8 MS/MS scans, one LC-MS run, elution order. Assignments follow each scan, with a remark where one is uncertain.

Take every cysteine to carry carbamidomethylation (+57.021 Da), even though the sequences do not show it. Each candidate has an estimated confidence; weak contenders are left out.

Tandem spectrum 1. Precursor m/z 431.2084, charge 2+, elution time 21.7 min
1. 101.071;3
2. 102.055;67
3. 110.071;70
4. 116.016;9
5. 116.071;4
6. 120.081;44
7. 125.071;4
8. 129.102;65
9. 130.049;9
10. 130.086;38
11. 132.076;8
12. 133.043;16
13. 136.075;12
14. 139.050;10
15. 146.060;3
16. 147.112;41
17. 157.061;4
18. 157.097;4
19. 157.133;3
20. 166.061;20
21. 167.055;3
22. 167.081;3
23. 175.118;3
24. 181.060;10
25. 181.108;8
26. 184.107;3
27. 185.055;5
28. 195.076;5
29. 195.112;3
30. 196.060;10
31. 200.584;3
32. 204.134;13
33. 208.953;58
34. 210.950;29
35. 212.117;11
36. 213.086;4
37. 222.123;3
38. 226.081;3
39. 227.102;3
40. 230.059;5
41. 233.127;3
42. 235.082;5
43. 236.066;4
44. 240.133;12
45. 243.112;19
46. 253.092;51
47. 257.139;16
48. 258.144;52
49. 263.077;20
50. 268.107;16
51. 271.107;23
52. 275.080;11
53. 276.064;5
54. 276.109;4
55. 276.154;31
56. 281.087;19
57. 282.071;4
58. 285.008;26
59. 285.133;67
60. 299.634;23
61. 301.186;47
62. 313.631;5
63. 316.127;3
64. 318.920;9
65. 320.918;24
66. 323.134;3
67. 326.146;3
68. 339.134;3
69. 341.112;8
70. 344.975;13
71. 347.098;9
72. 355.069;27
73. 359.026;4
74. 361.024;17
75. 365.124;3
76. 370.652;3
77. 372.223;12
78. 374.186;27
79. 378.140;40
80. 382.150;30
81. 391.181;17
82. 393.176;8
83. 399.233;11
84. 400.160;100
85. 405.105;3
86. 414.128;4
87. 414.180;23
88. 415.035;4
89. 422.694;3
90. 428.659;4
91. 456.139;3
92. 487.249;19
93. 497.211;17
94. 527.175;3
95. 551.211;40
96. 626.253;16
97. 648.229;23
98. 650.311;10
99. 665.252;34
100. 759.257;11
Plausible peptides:
  NPYDAPGK (fairly confident, 90%)
PTMs: none | Monoisotopic mass: 860.4028 Da | Bond coverage: 7 of 7 | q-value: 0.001
Assignments: 129.102 (y1-H2O); 130.086 (y1-NH3); 136.075 (Imm-Y); 147.112 (y1); 184.107 (a2); 195.076 (b2-NH3); 204.134 (y2); 301.186 (y3); 372.223 (y4); 374.186 (y7^2); 422.694 (p-NH3^2); 487.249 (y5); 650.311 (y6)
Probable second peptide in the scan: FHDPENCDEK (3+), giving 276.154 (y2); 285.133 (b2); 391.181 (y3); 400.160 (b3); 497.211 (b4); 551.211 (y4); 626.253 (b5); 665.252 (y5)

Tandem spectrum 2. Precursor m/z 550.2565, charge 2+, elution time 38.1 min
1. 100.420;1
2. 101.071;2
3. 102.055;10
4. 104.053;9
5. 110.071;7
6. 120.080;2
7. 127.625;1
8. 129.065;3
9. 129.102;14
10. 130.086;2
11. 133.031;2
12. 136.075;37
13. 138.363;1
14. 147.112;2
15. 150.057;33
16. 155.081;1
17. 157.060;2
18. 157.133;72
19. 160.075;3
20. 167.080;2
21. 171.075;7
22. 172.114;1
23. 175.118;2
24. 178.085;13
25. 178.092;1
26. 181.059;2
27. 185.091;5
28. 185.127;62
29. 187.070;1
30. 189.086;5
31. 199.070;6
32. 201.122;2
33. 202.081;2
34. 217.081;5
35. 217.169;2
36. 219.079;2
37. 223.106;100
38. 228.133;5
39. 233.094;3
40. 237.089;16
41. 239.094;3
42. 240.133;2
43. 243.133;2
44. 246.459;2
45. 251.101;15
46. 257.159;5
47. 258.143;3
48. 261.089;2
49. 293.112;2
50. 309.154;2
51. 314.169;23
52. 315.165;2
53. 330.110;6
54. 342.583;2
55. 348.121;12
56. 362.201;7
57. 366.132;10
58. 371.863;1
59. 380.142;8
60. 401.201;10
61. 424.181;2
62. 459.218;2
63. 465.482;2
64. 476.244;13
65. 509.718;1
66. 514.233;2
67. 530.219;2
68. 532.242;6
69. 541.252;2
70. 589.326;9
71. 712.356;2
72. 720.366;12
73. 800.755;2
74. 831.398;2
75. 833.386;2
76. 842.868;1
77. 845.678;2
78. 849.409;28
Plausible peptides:
  SYEMLNSQK (confident, 99%)
PTMs: none | Monoisotopic mass: 1098.5016 Da | Bond coverage: 6 of 8 | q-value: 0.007
Assignments: 101.071 (Imm-Q); 102.055 (Imm-E); 104.053 (Imm-M); 129.102 (y1-H2O); 130.086 (y1-NH3); 136.075 (Imm-Y); 147.112 (y1); 223.106 (a2); 251.101 (b2); 257.159 (y2-H2O); 258.143 (y2-NH3); 315.165 (internal LNS); 362.201 (y3); 380.142 (b3); 459.218 (y4-NH3); 476.244 (y4); 541.252 (p-H2O^2); 589.326 (y5); 720.366 (y6); 831.398 (y7-H2O); 849.409 (y7)

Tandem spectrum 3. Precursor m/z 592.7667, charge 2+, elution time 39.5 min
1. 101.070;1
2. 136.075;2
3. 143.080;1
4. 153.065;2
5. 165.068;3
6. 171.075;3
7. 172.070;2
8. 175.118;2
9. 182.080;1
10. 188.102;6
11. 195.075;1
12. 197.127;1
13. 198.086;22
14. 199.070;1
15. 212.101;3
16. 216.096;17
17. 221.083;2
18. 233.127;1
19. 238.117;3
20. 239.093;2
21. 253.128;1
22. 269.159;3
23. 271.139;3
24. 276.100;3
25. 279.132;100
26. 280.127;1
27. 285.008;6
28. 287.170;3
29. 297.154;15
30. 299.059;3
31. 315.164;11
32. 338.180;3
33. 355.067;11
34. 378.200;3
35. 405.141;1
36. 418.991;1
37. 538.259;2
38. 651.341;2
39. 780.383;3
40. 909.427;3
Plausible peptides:
  M[Oxidation]QEELAEYR (fairly confident, 90%)
PTMs: oxidation on M1 | Monoisotopic mass: 1183.5179 Da | Bond coverage: 6 of 8 | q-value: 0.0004
Assignments: 101.070 (Imm-Q); 136.075 (Imm-Y); 175.118 (y1); 212.101 (b2-CH4SO); 276.100 (b2); 338.180 (y2); 405.141 (b3); 538.259 (y4); 651.341 (y5); 780.383 (y6); 909.427 (y7)

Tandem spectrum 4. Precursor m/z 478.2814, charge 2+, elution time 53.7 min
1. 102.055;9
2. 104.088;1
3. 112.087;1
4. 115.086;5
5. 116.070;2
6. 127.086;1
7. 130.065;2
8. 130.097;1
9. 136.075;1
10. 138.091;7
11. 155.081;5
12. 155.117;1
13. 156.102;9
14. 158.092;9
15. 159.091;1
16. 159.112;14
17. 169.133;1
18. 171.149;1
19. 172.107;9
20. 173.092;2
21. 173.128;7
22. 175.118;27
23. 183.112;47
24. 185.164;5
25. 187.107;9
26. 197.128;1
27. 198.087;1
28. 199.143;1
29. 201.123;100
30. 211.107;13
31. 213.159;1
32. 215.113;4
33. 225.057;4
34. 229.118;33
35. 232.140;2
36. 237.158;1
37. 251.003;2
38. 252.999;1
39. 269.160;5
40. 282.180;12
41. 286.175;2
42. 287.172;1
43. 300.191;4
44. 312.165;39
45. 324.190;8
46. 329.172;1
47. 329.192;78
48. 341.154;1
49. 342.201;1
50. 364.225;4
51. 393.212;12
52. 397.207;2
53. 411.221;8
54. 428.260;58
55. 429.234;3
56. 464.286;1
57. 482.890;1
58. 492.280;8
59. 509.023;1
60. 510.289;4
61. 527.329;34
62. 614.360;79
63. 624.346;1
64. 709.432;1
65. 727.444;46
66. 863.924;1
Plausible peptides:
  EVLSVVPGR (confident, 99%)
PTMs: none | Monoisotopic mass: 954.5498 Da | Bond coverage: 7 of 8 | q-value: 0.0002
Assignments: 102.055 (a1); 112.087 (Imm-R-NH3); 127.086 (internal PG-CO); 155.081 (internal PG); 158.092 (y1-NH3); 159.112 (internal SV-CO); 169.133 (internal VP-CO); 171.149 (internal VV-CO); 175.118 (y1); 185.164 (internal VL-CO); 187.107 (internal SV); 197.128 (internal VP); 199.143 (internal VV); 201.123 (a2); 211.107 (b2-H2O); 213.159 (internal VL); 215.113 (y2-NH3); 229.118 (b2); 232.140 (y2); 282.180 (internal VLS-H2O); 286.175 (internal SVV); 300.191 (internal VLS); 312.165 (y3-NH3); 324.190 (b3-H2O); 329.192 (y3); 342.201 (b3); 364.225 (y7^2); 411.221 (b4-H2O); 428.260 (y4); 429.234 (b4); 510.289 (b5-H2O); 527.329 (y5); 614.360 (y6); 709.432 (y7-H2O); 727.444 (y7)

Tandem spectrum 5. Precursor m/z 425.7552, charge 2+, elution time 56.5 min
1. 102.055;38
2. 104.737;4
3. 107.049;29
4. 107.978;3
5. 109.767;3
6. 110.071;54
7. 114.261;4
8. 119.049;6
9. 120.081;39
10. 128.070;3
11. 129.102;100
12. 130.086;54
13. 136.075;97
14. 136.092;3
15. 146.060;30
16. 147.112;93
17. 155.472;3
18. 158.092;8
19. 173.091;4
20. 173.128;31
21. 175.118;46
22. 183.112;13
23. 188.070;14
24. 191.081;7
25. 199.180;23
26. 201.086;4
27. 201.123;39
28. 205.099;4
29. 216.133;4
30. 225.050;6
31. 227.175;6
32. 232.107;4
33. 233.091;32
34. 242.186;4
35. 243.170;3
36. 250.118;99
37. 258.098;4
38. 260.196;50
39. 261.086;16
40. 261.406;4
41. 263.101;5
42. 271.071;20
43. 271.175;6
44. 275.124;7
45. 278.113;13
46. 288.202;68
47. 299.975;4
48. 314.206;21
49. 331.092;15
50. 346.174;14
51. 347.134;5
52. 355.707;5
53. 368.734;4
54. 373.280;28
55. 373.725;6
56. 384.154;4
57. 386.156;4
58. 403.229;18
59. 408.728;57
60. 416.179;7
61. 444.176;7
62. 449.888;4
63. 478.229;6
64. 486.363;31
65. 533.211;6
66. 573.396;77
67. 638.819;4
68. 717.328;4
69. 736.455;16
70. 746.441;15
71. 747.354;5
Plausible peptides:
  NYSLIIK (confident, 99%)
PTMs: none | Monoisotopic mass: 849.4960 Da | Bond coverage: 6 of 6 | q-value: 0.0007
Assignments: 129.102 (y1-H2O); 130.086 (y1-NH3); 136.075 (Imm-Y); 147.112 (y1); 173.128 (internal SL-CO); 183.112 (internal SL-H2O); 199.180 (internal LI-CO); 201.123 (internal SL); 227.175 (internal LI); 242.186 (y2-H2O); 243.170 (y2-NH3); 250.118 (a2); 260.196 (y2); 261.086 (b2-NH3); 278.113 (b2); 314.206 (internal SLI); 347.134 (b3-H2O); 368.734 (y6^2); 373.280 (y3); 478.229 (b4); 486.363 (y4); 573.396 (y5); 736.455 (y6)

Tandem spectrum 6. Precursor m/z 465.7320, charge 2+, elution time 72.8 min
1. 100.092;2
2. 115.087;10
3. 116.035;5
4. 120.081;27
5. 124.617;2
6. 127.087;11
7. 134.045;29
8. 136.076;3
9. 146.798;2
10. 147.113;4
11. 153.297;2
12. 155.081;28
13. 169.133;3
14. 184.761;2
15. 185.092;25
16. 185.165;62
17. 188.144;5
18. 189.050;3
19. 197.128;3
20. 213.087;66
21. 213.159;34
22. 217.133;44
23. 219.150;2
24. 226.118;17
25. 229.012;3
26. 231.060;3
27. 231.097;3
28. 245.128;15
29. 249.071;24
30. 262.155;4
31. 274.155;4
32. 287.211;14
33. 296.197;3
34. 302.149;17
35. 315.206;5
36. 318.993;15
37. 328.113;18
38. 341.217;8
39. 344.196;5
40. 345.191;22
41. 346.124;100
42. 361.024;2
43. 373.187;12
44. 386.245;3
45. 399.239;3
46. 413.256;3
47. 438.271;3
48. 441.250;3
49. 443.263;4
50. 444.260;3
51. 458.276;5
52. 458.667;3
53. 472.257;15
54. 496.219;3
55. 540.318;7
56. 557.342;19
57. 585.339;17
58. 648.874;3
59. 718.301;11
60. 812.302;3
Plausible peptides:
  VLAGPFPDD (confident, 99%)
PTMs: none | Monoisotopic mass: 929.4494 Da | Bond coverage: 6 of 8 | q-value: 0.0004
Assignments: 116.035 (y1-H2O); 120.081 (Imm-F); 127.087 (internal GP-CO); 134.045 (y1); 155.081 (internal GP); 185.092 (internal PD-CO); 185.165 (a2); 213.087 (internal PD); 213.159 (b2); 217.133 (internal PF-CO); 226.118 (internal AGP); 231.060 (y2-H2O); 245.128 (internal PF); 249.071 (y2); 302.149 (internal GPF); 328.113 (y3-H2O); 341.217 (b4); 346.124 (y3); 373.187 (internal AGPF); 438.271 (b5); 557.342 (a6); 585.339 (b6); 718.301 (y7)

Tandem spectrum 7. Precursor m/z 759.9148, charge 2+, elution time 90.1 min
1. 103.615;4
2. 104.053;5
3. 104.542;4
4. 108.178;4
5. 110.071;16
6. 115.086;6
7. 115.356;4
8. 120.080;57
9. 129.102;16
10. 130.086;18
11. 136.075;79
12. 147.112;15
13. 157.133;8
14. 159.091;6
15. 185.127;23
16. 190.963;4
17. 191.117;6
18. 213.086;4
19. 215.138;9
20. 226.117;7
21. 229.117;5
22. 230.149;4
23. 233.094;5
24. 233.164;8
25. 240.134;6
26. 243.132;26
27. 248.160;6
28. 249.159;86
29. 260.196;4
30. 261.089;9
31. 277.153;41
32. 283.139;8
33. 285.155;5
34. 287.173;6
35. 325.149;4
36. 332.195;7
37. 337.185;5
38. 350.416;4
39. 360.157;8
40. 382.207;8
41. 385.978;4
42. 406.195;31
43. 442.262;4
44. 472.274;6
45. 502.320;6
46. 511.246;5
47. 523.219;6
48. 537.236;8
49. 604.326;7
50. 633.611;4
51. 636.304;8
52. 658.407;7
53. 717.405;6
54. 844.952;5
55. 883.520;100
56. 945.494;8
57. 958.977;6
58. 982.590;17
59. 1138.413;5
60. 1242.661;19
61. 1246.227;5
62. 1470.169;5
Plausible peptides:
  YIEMVPQGVEILK (confident, 99%)
PTMs: none | Monoisotopic mass: 1517.8164 Da | Bond coverage: 8 of 12 | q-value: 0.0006
Assignments: 104.053 (Imm-M); 129.102 (y1-H2O); 130.086 (y1-NH3); 136.075 (Imm-Y); 147.112 (y1); 215.138 (internal IE-CO); 226.117 (internal PQ); 229.117 (internal VE); 233.094 (internal EM-CO); 243.132 (internal IE); 249.159 (a2); 260.196 (y2); 261.089 (internal EM); 277.153 (b2); 283.139 (internal PQG); 285.155 (internal QGV); 360.157 (internal EMV); 382.207 (internal VPQG); 406.195 (b3); 442.262 (y8^2); 502.320 (y4); 511.246 (internal PQGVE); 537.236 (b4); 636.304 (b5); 658.407 (y6); 883.520 (y8); 982.590 (y9); 1242.661 (y11)

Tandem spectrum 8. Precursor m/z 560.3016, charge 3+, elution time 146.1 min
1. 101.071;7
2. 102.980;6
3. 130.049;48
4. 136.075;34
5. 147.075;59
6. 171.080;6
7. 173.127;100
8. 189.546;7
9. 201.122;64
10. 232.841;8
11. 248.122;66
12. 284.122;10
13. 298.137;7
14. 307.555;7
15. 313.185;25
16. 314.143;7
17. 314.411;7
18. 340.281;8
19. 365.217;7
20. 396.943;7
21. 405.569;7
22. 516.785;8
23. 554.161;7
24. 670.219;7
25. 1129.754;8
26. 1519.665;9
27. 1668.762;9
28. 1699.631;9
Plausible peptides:
  SLVDSLYDIQALITQ (tentative, 60%)
Assignments: 101.071 (Imm-Q); 130.049 (y1-NH3); 136.075 (Imm-Y); 147.075 (y1); 173.127 (a2); 201.122 (b2); 248.122 (y2); 313.185 (internal IQA)

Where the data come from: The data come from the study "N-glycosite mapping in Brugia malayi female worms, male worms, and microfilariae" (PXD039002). The sample analysed here came from Brugia malayi. Proteins were cut into peptides with trypsin. Run on Q Exactive, fragmented with HCD.